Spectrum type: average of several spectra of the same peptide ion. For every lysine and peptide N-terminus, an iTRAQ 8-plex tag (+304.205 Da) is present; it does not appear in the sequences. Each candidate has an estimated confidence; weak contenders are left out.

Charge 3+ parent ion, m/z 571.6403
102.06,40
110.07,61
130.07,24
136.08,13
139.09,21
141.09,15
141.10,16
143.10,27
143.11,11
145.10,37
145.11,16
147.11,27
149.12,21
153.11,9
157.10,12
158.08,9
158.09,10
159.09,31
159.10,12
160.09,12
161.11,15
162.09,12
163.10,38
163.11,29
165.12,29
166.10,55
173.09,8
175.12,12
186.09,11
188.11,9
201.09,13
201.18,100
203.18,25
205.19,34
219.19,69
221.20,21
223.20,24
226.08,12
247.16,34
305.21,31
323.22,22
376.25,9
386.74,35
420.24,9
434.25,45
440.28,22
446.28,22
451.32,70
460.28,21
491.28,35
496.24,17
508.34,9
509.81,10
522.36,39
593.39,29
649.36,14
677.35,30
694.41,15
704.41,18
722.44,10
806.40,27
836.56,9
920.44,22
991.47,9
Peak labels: y1+ at 451.32, y2+ at 522.36, y3+ at 593.39, y4+ at 722.44, b1+ at 434.25, b2+ at 491.28, b3+ at 677.35, b4+ at 806.40, b5+ at 920.44, b6+ at 991.47, a3+ at 649.36, imm(E) at 102.06, imm(W) at 159.09, whole tag at 305.21
Leading candidate: EGWENAEAAK (secure)
Modified residues: only the fixed ones
Formula: C61[13C]14H117N19[15N]2O24
Explained intensity: 28%
Cleavages seen: 9 of 9
Protein match: Inorganic pyrophosphatase (ppa, P0A7A9)
Residues: 154-163
Organism: Escherichia coli

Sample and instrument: Sample organism: Escherichia coli. Spectra were acquired by HCD fragmentation.